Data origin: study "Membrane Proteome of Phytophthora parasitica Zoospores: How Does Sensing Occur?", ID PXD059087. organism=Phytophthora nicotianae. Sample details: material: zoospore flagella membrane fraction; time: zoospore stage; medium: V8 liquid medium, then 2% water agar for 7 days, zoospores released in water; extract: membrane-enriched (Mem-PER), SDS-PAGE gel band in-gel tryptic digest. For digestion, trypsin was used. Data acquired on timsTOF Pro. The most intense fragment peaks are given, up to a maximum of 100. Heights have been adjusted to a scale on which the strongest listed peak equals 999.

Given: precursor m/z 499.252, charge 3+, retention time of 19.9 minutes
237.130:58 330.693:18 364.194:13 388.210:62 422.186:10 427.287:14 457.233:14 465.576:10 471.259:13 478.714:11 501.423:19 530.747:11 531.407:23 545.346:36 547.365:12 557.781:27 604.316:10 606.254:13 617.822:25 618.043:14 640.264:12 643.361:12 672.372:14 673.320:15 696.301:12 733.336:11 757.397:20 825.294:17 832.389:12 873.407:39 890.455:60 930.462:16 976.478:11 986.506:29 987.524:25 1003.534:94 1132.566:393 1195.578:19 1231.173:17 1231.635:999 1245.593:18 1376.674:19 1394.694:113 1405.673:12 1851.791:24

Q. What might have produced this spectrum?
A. TYVELDDDTLRR
Probability: 99%
Other candidates: none close

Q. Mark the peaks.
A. y4 at 545.35 | y5²⁺ at 330.69 | y6²⁺ at 388.21 | y7 at 890.46 | y8 at 1003.53 | y9 at 1132.57 | y10 at 1231.64 | y11 at 1394.69 | b3 at 364.19 | y3-NH3 at 427.29 | y5-NH3 at 643.36 | y6-H2O at 757.40 | y7-NH3 at 873.41 | y8-NH3 at 986.51 | y9-H2O²⁺ at 557.78 | y11-H2O at 1376.67 | int(VELD) at 457.23

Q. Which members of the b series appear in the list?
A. b3.

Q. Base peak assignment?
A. The identity of the m/z 1231.635 peak is y10: the last 10 residues (VELDDDTLRR), charge 1+.

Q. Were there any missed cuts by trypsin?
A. Number missed: 1, directly after R11.

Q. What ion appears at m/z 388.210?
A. The ion at m/z 388.210 is y6²⁺, corresponding to the last 6 residues (DDTLRR), charge 2+.